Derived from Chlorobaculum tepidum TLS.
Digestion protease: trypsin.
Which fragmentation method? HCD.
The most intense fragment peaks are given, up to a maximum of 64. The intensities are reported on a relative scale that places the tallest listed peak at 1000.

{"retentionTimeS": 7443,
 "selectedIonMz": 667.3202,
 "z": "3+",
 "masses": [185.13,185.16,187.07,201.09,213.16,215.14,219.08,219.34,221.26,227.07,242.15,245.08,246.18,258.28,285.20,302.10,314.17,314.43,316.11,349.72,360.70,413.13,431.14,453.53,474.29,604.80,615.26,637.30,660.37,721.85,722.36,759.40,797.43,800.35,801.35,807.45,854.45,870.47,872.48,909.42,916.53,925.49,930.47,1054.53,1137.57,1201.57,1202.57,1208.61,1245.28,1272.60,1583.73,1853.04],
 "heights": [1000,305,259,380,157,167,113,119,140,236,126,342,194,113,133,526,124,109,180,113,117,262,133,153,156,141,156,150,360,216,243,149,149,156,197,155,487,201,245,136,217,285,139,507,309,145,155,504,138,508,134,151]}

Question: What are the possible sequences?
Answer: IAEDEGIAM[Oxidation]EAGHWDLVK [99%]

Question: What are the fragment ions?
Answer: 246.18 -> y(2), 474.29 -> y(4), 660.37 -> y(5), 797.43 -> y(6), 854.45 -> y(7), 925.49 -> y(8), 1054.53 -> y(9), 1201.57 -> y(10), 1272.60 -> y(11), 721.85 -> y(13)^2, 185.13 -> b(2), 314.17 -> b(3), 615.26 -> b(6), 1137.57 -> y(10)-CH4SO, 1208.61 -> y(11)-CH4SO, 242.15 -> internal GIA, 302.10 -> internal DEG, 316.11 -> internal AED, 431.14 -> internal EDEG, 722.36 -> y(13)^2 M+1, 1202.57 -> y(10) M+1

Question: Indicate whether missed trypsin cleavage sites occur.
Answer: No missed cleavages.

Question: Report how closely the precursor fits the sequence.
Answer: Referenced to the computed m/z of 667.3192, the error is +1.5 ppm.

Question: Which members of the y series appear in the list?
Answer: y2, y4, y5, y6, y7, y8, y9, y10, y11 and y13.

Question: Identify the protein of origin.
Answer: Sulfite reductase, dissimilatory-type, gamma subunit (dsrC-1, Q8K5F4), residues 32 to 49.